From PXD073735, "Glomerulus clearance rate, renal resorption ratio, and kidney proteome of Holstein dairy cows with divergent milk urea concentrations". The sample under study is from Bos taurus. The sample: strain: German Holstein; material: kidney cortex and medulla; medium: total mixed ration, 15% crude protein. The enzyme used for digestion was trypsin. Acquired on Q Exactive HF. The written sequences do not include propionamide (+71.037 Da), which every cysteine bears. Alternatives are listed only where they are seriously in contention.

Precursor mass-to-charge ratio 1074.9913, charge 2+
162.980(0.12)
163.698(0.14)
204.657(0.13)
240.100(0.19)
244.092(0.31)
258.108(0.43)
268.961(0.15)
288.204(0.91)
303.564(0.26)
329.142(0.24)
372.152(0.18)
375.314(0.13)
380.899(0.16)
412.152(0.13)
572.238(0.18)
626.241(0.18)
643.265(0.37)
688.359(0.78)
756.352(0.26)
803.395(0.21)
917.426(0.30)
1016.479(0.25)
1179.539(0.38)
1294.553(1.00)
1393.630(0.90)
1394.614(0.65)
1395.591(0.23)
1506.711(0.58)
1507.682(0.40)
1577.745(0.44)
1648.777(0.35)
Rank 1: DQQEAALVDM[+31.9898]VNDGVEDLR
Estimated probability: 90%
Mods: dioxidation on M10
Error: +1.8 ppm
Intensity explained: 71%
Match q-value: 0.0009
Neutral mass: 2147.968 Da
Order not shown by the fragments: D1-Q2, M10-V11, G14-D17, L18-R19
What each peak is: 244.09 is b2, 258.11 is int. QE, 288.20 is y2, 372.15 is b3, 572.24 is b5, 626.24 is b6-NH3, 643.27 is b6, 688.36 is y6, 756.35 is b7, 803.40 is y7, 917.43 is y8, 1179.54 is y10, 1294.55 is y11, 1393.63 is y12, 1506.71 is y13, 1577.75 is y14, 1648.78 is y15